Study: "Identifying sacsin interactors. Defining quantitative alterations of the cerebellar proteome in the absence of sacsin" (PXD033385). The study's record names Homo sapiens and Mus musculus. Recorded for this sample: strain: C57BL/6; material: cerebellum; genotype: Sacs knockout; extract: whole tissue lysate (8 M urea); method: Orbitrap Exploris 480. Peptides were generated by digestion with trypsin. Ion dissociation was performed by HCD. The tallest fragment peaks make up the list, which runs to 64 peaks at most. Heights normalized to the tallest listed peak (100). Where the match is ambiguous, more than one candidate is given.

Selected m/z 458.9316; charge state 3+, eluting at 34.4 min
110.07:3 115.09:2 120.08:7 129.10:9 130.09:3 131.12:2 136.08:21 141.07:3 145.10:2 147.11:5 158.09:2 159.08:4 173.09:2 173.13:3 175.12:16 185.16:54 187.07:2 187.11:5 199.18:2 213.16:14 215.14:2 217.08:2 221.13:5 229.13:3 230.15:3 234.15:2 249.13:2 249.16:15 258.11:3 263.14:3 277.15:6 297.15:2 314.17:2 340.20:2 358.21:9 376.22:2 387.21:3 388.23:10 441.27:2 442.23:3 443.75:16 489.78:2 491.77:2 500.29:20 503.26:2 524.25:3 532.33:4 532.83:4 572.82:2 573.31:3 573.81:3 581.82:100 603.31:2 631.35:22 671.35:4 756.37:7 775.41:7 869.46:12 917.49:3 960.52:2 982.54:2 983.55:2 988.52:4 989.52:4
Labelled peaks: y10++ at 581.82, a2 at 185.16, y11++ at 631.35, imm Y at 136.08, y9++ at 500.29, y1 at 175.12, y8++ at 443.75, YI-CO internal at 249.16, b2 at 213.16, y8-NH3 at 869.46, y4 at 388.23, b3-H2O at 358.21, y7-NH3 at 756.37, YI internal at 277.15, DA-CO internal at 159.08, y7++ at 387.21, y2-NH3 at 229.13, VY internal at 263.14, DAA internal at 258.11, y1-NH3 at 158.09, y9-NH3++ at 491.77, y10-H2O++ at 572.82, y5 at 503.26, b3 at 376.22, y9-NH3 iso1 at 983.55, y9-NH3 at 982.54, DA internal at 187.07
Candidate: LVYILNRDAAAR (99%)
Chemical formula: C61H103N19O17 | Calculated monoisotopic mass: 1373.7779 Da | Matched intensity: 75% | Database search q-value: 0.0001 | Measured neutral mass: 1373.773 Da | Order taken from the database: N6-R7